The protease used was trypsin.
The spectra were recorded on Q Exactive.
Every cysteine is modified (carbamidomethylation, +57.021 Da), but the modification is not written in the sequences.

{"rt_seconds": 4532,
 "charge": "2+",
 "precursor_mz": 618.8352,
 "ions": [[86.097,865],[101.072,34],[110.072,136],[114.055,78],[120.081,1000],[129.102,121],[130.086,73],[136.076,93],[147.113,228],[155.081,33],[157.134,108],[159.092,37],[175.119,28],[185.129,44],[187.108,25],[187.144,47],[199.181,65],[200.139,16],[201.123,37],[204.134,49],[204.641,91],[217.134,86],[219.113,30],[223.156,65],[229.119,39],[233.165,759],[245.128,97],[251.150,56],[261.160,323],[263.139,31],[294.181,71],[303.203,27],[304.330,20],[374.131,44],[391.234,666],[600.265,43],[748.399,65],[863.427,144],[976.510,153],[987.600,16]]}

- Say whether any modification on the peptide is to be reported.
  The answer is no.

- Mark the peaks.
  147.113	y(1)
294.181	y(2)
391.234	y(3)
748.399	y(7)
863.427	y(8)
976.510	y(9)
261.160	b(2)
129.102	y(1)-H2O
130.086	y(1)-NH3
233.165	a(2)
201.123	internal ID-CO
217.134	internal PF-CO
229.119	internal ID
245.128	internal PF
374.131	internal DSNG
86.097	imm L/I
120.081	imm F

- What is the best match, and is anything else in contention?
  1. FLIDSNGVPFK: 0.99

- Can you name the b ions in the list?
  b2.